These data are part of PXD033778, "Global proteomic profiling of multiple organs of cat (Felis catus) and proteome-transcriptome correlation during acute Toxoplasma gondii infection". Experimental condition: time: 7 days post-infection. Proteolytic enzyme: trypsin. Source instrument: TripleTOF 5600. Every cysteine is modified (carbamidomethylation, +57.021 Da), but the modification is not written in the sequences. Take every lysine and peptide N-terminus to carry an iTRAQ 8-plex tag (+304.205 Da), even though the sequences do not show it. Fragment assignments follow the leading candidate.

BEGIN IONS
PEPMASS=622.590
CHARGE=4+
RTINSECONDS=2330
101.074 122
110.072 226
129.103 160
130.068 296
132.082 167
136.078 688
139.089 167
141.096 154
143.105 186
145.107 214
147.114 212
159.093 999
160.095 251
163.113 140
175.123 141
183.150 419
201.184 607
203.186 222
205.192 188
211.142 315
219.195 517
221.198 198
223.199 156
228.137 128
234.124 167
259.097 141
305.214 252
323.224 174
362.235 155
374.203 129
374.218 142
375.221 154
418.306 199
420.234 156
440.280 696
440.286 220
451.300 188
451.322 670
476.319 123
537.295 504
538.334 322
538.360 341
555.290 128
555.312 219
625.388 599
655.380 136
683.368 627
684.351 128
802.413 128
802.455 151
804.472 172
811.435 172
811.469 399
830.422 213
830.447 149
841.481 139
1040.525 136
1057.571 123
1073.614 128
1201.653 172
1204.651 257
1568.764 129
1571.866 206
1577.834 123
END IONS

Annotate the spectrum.
451.322 y1+ | 538.360 y2+ | 625.388 y3+ | 811.469 y4+ | 1073.614 y6+ | 537.295 y6++ | 555.312 b2+ | 683.368 b3+ | 830.447 b4+ | 1057.571 b6+ | 1204.651 b7+ | 1577.834 b10+ | 1040.525 b6-NH3+ | 440.280 a1+ | 655.380 a3+ | 228.137 internal-IN | 136.078 Imm-Y | 159.093 Imm-W | 305.214 tag ion | 160.095 Imm-W M+1

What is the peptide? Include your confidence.
  YSQFINFPIYVWSSK, probability 99%

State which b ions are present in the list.
b2, b3, b4, b6, b7 and b10.

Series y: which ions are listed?
y1, y2, y3, y4 and y6.